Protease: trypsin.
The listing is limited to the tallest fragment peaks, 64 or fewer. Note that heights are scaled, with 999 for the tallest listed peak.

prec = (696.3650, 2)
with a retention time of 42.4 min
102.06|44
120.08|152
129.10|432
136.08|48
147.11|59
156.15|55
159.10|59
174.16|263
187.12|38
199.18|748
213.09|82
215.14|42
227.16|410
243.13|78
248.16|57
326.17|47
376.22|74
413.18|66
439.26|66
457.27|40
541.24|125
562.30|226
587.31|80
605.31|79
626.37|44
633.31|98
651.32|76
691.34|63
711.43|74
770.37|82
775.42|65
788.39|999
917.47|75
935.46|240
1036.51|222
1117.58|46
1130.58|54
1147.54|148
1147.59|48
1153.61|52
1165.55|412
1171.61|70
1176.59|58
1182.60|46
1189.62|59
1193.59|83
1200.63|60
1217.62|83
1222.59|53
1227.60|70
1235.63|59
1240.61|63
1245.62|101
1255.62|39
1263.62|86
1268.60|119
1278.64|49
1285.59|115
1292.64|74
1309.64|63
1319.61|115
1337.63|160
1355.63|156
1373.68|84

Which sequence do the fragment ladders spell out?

The 2+ precursor at m/z 696.3650 corresponds to a neutral mass of 1390.715 Da.

Starting from water plus a proton (19.018), the y series reads from the C-terminus:
y1 147.11: +128.09 = K
y2 248.16: +101.05 = T
y3 376.22: +128.06 = Q
y4 562.30: +186.08 = W
y5 691.34: +129.04 = E
y6 788.39: +97.05 = P
y7 935.46: +147.07 = F
y8 1036.51: +101.05 = T
y9 1165.55: +129.04 = E
y10 1278.64: +113.09 = L/I
From the last y ion up to MH+: 113.08 = L/I

b series, reading in from the N-terminus, initial value a proton (1.007):
b? 457.27: +456.26 = a stretch of undetermined residues
b? 1245.62: +788.35 = a stretch of undetermined residues
From the last b ion up to MH+ less water: 128.09 = K

We match the spectrum to IIETFPEWQTK, calculated mass 1390.713 Da. The mass differences alone cannot distinguish L from I.

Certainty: 0.99
Ion assignments:
- 147.11: y1
- 248.16: y2
- 376.22: y3
- 562.30: y4
- 691.34: y5
- 788.39: y6
- 935.46: y7
- 1036.51: y8
- 1165.55: y9
- 1278.64: y10
- 457.27: b4
- 1245.62: b10
- 129.10: y1-H2O
- 1147.54: y9-H2O
- 439.26: b4-H2O
- 1227.60: b10-H2O
- 199.18: a2
- 1217.62: a10
- 215.14: internal IE-CO
- 243.13: internal IE
- 413.18: internal PEW
- 102.06: Imm-E
- 120.08: Imm-F